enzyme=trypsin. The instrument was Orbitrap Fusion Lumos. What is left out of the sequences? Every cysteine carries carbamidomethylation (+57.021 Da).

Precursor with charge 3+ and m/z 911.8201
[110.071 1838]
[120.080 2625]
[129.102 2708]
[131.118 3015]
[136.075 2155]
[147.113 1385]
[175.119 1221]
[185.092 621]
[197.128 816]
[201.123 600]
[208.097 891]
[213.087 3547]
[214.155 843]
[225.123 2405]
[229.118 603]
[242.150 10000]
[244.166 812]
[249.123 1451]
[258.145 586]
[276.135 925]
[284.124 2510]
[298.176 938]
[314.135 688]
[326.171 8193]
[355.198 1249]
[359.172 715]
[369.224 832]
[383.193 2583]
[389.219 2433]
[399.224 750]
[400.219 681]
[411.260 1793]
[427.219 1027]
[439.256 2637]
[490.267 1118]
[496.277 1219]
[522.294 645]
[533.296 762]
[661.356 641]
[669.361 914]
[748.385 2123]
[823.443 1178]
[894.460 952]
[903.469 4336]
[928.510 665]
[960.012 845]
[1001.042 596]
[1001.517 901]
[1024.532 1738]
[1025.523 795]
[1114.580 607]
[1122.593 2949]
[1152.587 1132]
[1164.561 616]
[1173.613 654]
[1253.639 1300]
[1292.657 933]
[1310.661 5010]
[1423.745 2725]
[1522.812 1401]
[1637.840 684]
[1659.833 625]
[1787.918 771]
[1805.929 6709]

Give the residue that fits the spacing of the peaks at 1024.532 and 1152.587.
The gap comes to 128.055. The residue that fits is glutamine (Q), residue mass 128.059.

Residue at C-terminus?
Lysine, K.

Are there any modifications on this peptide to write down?
None to report.

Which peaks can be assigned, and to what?
120.080 Imm-F; 129.102 y1-H2O+; 136.075 Imm-Y; 147.113 y1+; 185.092 int. PD-CO; 201.123 int. DL-CO; 213.087 int. PD; 214.155 a2+; 225.123 b2-NH3+; 229.118 int. DL; 242.150 b2+; 249.123 int. FT; 258.145 y2-H2O+; 276.135 int. QF; 284.124 int. PAD; 314.135 int. TPD; 326.171 int. PDL; 383.193 int. PADV; 389.219 b3+; 399.224 int. ADVI; 400.219 int. IGTQ; 427.219 int. TPDL; 439.256 int. PDLL; 490.267 b4+; 496.277 int. PADVI; 533.296 y4+; 661.356 y5+; 748.385 y6+; 894.460 y16-H2O++; 903.469 y16++; 928.510 b8+; 960.012 y17++; 1024.532 y8+; 1122.593 y20++; 1152.587 y9+; 1253.639 y10+; 1292.657 y11-H2O+; 1310.661 y11+; 1423.745 y12+; 1522.812 y13+; 1637.840 y14+; 1787.918 y16-H2O+; 1805.929 y16+

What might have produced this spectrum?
{"IQFTPDLLPADVIGTQIYSQKEEK": "99%"}

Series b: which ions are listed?
b2, b3, b4 and b8.

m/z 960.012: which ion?
What appears at m/z 960.012 is y17++, namely the last 17 residues (LPADVIGTQIYSQKEEK), charge 2+.

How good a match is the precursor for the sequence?
The expected m/z is 911.8164, making the error +4.1 ppm.